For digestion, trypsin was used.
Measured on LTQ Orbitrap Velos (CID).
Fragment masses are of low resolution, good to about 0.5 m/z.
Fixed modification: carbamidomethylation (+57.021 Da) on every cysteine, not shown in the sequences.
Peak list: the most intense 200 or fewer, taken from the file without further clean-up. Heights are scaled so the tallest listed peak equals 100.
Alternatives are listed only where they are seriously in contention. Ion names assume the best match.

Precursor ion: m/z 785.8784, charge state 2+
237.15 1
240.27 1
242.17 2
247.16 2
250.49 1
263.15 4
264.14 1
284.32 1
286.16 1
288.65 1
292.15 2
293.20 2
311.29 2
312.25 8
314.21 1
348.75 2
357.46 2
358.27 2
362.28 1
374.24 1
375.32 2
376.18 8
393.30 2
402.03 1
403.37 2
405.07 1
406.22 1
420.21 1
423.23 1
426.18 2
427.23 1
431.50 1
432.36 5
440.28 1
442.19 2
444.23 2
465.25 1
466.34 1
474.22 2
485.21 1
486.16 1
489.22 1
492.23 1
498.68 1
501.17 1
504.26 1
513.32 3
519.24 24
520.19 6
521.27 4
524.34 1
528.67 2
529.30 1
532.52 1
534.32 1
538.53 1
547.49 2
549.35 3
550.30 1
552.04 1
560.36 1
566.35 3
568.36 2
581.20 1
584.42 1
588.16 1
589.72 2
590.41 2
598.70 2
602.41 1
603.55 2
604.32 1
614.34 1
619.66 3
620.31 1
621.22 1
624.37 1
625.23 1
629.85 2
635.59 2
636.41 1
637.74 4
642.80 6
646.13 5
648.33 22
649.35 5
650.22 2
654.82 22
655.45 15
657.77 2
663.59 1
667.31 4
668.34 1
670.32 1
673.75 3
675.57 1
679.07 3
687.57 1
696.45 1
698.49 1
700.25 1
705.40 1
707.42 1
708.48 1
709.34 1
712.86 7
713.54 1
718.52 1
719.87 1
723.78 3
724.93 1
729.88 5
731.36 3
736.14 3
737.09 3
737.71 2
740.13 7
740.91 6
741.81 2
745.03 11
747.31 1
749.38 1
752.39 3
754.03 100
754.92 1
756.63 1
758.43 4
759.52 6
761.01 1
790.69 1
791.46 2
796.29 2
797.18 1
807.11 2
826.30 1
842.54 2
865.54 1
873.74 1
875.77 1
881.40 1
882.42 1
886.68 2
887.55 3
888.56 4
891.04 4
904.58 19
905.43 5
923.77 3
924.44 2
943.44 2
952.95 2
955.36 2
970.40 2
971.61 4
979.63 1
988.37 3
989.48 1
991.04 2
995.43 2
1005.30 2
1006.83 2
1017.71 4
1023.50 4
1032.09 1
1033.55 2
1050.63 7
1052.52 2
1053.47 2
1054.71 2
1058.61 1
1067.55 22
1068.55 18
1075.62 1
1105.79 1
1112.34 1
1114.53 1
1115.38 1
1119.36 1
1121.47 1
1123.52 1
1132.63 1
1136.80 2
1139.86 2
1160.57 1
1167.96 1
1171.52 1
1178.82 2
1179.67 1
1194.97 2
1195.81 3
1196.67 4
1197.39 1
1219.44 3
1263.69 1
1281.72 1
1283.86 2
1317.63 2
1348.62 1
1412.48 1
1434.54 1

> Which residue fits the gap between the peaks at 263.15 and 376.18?
Here the gap is 113.03, a match for leucine or isoleucine (L/I) with its residue mass of 113.08.

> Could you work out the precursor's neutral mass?
A neutral mass of 1569.742 Da follows from (m/z − 1.00728) × 2.

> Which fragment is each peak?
{"263.15": "b2", "375.32": "y3", "376.18": "b3", "432.36": "y4", "519.24": "y5", "520.19": "y5+i", "648.33": "y6", "654.82": "y11(2+)", "667.31": "b5", "668.34": "b5+i", "758.43": "y7-18", "759.52": "y7-17", "887.55": "y8-17", "904.58": "y8", "1050.63": "y9-17", "1067.55": "y9", "1068.55": "y9+i", "1196.67": "b10"}

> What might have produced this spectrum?
M(ox)DLQYQKESGSLR [99%]

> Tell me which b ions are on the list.
b2, b3, b5 and b10.

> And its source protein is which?
IZUMO family member 2 (A0A4X1VXH7), residues 172 to 184 (shared; other genes: 2).